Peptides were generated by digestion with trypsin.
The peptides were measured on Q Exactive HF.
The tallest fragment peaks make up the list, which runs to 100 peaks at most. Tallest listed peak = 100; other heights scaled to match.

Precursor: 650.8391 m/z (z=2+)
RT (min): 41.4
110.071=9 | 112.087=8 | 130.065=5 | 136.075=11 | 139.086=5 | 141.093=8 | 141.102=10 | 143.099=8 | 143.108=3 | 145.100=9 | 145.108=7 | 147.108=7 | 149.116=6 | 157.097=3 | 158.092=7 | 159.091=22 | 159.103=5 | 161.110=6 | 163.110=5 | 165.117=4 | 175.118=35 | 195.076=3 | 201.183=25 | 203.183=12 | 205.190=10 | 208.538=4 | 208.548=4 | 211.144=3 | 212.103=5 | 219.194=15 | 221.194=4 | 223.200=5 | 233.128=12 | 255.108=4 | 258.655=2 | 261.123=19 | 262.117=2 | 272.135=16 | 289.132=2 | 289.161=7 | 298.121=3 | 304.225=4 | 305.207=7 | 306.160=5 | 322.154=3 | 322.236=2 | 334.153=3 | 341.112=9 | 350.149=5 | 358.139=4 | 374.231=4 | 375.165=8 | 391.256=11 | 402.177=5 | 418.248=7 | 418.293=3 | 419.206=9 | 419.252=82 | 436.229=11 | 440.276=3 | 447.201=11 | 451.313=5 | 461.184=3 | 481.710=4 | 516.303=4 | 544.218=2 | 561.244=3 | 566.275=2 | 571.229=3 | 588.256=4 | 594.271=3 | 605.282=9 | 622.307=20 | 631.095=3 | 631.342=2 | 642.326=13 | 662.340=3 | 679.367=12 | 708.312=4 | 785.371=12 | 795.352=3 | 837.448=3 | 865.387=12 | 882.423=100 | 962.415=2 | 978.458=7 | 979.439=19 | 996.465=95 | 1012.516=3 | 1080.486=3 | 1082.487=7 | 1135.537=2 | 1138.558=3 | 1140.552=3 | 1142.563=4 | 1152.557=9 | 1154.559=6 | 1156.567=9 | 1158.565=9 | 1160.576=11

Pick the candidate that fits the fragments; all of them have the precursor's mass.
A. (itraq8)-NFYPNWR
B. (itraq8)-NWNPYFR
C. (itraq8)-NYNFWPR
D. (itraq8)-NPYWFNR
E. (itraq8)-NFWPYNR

D
The counts of b and y ions that match are 3 for A, 3 for B, 3 for C, 10 for D and 5 for E.

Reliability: very strong, 99%
Assigned peaks: 112.087 immonium R-NH3, 136.075 immonium Y, 158.092 y1-NH3, 159.091 immonium W, 175.118 y1, 233.128 int PY-CO, 261.123 int PY, 262.117 int FN, 272.135 y2-NH3, 289.161 y2, 306.160 int WF-CO, 322.154 int YW-CO, 334.153 int WF, 350.149 int YW, 391.256 a1, 419.206 y3-NH3, 419.252 b1, 436.229 y3, 447.201 int PYW, 516.303 b2, 594.271 int PYWF, 605.282 y4-NH3, 622.307 y4, 642.326 p-NH3 2+, 662.340 b3-NH3, 679.367 b3, 708.312 int PYWFN, 785.371 y5, 882.423 y6, 1012.516 b5